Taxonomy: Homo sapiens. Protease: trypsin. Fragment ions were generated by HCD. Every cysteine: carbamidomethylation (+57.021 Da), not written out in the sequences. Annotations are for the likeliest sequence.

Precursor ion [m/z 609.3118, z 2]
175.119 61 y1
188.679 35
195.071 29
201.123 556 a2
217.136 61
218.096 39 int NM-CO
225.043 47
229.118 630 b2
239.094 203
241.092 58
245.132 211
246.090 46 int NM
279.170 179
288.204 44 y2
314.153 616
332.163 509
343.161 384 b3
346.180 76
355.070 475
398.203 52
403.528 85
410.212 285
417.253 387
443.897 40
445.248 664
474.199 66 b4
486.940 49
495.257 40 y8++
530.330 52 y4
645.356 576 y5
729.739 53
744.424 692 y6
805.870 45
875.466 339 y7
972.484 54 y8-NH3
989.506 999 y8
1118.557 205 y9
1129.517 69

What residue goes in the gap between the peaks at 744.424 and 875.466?
That is a gap of 131.042, so it matches methionine (M) (residue mass 131.040).

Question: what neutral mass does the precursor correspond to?
Result 1216.609 Da; calc: (m/z − 1.00728) × 2.

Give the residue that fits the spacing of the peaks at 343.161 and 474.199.
The residue matching the gap of 131.038 is methionine (M), residue mass 131.040.

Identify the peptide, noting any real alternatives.
VENMVDQ[Deamidated]LLR
Reliability: high

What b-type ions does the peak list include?
b2, b3 and b4.